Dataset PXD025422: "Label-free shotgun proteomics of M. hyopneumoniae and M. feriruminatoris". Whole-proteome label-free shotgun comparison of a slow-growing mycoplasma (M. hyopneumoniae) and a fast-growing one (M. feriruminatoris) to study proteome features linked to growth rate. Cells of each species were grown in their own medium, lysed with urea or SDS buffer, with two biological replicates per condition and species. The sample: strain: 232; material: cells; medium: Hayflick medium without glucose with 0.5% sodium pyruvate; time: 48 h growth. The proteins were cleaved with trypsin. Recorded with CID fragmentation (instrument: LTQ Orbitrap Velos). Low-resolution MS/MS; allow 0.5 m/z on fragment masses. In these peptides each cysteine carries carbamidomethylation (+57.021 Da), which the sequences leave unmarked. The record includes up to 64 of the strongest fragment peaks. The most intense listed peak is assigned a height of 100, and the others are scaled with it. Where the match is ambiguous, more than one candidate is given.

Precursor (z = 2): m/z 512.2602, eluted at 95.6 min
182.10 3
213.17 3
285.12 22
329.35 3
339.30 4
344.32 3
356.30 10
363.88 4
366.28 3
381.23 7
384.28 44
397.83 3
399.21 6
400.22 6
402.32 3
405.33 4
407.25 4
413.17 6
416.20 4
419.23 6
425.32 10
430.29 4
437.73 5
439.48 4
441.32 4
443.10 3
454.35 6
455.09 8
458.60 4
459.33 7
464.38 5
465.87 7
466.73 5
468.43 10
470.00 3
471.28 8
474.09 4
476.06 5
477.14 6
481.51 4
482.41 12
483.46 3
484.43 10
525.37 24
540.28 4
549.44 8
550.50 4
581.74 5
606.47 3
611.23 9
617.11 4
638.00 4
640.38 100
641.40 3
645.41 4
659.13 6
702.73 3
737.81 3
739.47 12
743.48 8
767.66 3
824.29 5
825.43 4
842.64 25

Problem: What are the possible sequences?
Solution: {"GNLVDPFVY": 0.99}

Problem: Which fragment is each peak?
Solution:
ion	m/z
y5	640.38
b4	384.28
b8	842.64
y4	525.37
b3	285.12
y6	739.47
b5-NH3	482.41
a4	356.30
b7	743.48
b5-NH3 M+1	483.46
b4-H2O	366.28
y1	182.10
y5 M+1	641.40

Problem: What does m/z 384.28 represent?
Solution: The ion at m/z 384.28 is b4, corresponding to the first 4 residues (GNLV), charge 1+.

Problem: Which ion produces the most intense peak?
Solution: For m/z 640.38, the assignment is y5: the last 5 residues (DPFVY), charge 1+.

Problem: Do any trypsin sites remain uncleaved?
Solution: No missed sites.

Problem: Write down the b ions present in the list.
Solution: b3, b4, b7 and b8.